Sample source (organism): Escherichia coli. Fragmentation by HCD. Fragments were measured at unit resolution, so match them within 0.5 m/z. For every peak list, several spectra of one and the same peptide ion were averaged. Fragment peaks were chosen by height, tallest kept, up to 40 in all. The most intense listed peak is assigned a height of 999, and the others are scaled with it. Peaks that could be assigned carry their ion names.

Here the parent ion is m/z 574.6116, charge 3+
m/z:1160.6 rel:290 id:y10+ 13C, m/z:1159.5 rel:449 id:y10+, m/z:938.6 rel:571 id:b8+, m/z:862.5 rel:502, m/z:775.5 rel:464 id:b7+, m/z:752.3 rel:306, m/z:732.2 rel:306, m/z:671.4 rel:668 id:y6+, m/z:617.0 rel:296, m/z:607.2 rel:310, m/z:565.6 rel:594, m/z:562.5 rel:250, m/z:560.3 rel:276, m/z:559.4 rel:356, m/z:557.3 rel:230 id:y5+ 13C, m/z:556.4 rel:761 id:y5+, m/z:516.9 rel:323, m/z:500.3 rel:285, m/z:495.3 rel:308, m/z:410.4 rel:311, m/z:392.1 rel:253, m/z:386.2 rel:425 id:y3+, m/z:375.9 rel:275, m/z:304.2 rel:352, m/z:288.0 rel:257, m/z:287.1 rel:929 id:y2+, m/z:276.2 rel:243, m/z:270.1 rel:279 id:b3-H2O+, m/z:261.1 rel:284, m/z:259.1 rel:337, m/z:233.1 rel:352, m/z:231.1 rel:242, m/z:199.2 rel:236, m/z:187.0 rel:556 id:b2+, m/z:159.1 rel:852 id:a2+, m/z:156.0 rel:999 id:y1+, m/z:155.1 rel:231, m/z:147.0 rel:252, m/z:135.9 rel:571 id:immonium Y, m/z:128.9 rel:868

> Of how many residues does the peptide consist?
It contains 15 residues.

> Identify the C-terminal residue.
Residue: histidine (H).

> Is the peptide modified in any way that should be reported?
No reportable modification.

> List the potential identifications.
- DATFKPDYLDGLVMH | 99%

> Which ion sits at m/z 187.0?
mz=187.0; ion=b2+; description=the first 2 residues (DA), charge 1+